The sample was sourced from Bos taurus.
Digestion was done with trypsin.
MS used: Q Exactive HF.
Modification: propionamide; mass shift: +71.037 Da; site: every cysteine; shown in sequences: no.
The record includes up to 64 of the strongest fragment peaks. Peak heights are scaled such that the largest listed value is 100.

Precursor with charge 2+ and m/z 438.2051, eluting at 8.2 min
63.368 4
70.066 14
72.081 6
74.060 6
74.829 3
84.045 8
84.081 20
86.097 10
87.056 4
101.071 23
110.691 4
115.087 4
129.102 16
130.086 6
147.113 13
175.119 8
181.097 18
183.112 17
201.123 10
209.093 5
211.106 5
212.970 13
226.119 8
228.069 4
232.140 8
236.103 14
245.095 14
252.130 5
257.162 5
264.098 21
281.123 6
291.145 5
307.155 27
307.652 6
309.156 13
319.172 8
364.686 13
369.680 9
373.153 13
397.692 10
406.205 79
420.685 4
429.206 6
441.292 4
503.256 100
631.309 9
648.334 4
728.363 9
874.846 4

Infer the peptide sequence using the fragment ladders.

Precursor m/z 438.2051, charge 2+, neutral mass 874.396 Da.

We read the y series from the C-terminus, starting from water plus a proton (19.018):
y1 175.119: +156.101 = R
y2 232.140: +57.021 = G
y3 319.172: +87.032 = S
y4 406.205: +87.033 = S
y5 503.256: +97.051 = P
y6 631.309: +128.053 = Q
y7 728.363: +97.054 = P
From the end of the y ladder to the whole peptide (MH+): 147.04 = M(+15.99)

In the b series, reading runs from the N-terminus and begins at a proton (1.007):
b2 245.095: +244.088 = a gap consistent with D + E, or M(+15.99) + P
b3 373.153: +128.058 = Q

The matching sequence is M(ox)PQPSSGR, which has a calculated mass of 874.397 Da.

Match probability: 0.99
Interpreted peaks: 175.119 y1, 232.140 y2, 319.172 y3, 406.205 y4, 503.256 y5, 252.130 y5^2, 631.309 y6, 728.363 y7, 364.686 y7^2, 245.095 b2, 373.153 b3, 307.155 y6-H2O^2, 307.652 y6-NH3^2, 181.097 b2-CH4SO, 309.156 b3-CH4SO, 429.206 p-H2O^2, 226.119 int PQ, 70.066 immonium P, 84.045 immonium Q-NH3, 101.071 immonium Q